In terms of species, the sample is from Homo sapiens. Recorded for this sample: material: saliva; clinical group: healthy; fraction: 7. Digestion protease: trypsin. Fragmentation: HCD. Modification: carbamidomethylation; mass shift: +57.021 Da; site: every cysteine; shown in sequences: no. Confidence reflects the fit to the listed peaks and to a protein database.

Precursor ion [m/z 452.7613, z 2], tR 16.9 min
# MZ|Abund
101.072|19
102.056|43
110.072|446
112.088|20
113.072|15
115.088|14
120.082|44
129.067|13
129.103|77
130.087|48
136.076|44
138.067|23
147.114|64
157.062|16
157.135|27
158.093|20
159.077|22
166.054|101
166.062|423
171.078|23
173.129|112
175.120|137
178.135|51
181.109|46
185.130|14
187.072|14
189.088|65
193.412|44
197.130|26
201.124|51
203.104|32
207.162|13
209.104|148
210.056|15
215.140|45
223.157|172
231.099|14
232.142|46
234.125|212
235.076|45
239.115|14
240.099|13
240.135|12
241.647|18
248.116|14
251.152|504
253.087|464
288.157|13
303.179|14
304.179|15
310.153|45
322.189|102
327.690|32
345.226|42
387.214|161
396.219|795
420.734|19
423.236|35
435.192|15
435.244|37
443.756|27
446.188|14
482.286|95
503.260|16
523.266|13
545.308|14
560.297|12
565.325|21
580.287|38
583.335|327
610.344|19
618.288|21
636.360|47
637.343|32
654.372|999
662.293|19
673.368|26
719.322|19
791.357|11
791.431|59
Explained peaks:
mz,ion
175.120,y1 +R
232.142,y2 +G
345.226,y3 +L
482.286,y4 +H
241.647,y4^2
583.335,y5 +T
654.372,y6 +A
327.690,y6^2
791.431,y7 +H
396.219,y7^2
251.152,b2 +IH
322.189,b3 +A
423.236,b4 +T
560.297,b5 +H
158.093,y1-NH3
565.325,y5-H2O
636.360,y6-H2O
637.343,y6-NH3
387.214,y7-H2O^2
304.179,b3-H2O
223.157,a2
443.756,precursor-H2O^2
181.109,internal HA-CO
209.104,internal HA
239.115,internal TH
310.153,internal HAT
110.072,immonium H
112.088,immonium R-NH3
Sequences that fit:
#1 IHATHLGR - very high
PTMs: none | Calculated mass: 903.5039 Da | Share of listed intensity explained: 63% | Bonds covered: 7 of 7 | Source protein: Protein mab-21-like 4 (MAB21L4, Q08AI8) | Stretches of unproven order: none